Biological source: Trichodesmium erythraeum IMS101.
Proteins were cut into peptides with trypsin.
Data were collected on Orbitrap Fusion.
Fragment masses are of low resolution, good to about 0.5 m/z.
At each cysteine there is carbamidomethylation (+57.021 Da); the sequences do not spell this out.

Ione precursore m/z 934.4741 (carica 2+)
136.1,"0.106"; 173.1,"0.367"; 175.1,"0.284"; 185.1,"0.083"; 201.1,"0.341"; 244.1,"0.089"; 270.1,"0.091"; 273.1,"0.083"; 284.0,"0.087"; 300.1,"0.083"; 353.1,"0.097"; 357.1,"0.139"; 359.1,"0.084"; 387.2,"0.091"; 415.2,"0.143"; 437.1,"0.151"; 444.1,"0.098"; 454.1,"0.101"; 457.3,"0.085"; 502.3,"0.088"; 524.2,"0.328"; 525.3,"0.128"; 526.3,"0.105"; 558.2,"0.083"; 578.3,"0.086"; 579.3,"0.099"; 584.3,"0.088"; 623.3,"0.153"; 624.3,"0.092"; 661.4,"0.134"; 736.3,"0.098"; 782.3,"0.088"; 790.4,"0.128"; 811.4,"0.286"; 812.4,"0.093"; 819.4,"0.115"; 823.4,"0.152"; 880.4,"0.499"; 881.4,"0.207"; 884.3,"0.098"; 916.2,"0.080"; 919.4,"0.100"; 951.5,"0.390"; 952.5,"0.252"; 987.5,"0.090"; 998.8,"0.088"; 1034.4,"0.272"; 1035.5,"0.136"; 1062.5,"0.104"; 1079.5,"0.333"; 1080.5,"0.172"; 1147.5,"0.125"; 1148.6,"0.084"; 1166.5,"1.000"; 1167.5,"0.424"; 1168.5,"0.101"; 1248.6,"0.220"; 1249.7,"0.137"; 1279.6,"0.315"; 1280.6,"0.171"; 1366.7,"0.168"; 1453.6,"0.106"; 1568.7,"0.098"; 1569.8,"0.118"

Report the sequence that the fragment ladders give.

Neutral mass 1866.934 Da (precursor m/z 934.4741, 2+).

Start at 19.018 (water plus a proton) and follow the y series from the C-terminus:
y1 175.1: +156.1 = R
y3 437.1: +262.0 = a gap (could be D + F, or D + M(+15.99), or M + M, or V + Y, in either order)
y4 524.2: +87.1 = S
y5 623.3: +99.1 = V
y6 736.3: +113.0 = L/I
y7 823.4: +87.1 = S
y8 880.4: +57.0 = G
y9 951.5: +71.1 = A
y10 1079.5: +128.0 = K/Q
y11 1166.5: +87.0 = S
y12 1279.6: +113.1 = L/I
y13 1366.7: +87.1 = S
y14 1453.6: +86.9 = S
y15 1568.7: +115.1 = D
From the final y ion to the whole peptide (MH+): 299.2 = a gap (could be L/I + W, in either order)

b ladder (N-terminus first), start = proton (1.007):
b2 201.1: +200.1 = a gap (could be A + E, or L/I + S, or T + V, in either order)
b3 300.1: +99.0 = V
b4 415.2: +115.1 = D
b5 502.3: +87.1 = S

These singly charged ions give only part of the sequence: {200.1}VDSSLS(K/Q)AGSLVS{262.0}R. Each L may be isoleucine.

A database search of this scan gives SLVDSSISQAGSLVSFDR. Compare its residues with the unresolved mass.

SL accounts for the 200.1 gap (calc. 200.116).
FD accounts for the 262.0 gap (calc. 262.095).
Whole peptide: calculated 1866.932 Da, measured 1866.934.

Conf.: 99%
Peaks accounted for: 175.1 -> y1+; 437.1 -> y3+; 524.2 -> y4+; 623.3 -> y5+; 736.3 -> y6+; 823.4 -> y7+; 880.4 -> y8+; 951.5 -> y9+; 1079.5 -> y10+; 1166.5 -> y11+; 1279.6 -> y12+; 1366.7 -> y13+; 1453.6 -> y14+; 1568.7 -> y15+; 201.1 -> b2+; 300.1 -> b3+; 415.2 -> b4+; 502.3 -> b5+; 273.1 -> y2-NH3+; 1062.5 -> y10-NH3+; 173.1 -> a2+; 387.2 -> a4+; 525.3 -> y4+ M+1; 881.4 -> y8+ M+1; 952.5 -> y9+ M+1; 1080.5 -> y10+ M+1; 1167.5 -> y11+ M+1; 1280.6 -> y12+ M+1; 1569.8 -> y15+ M+1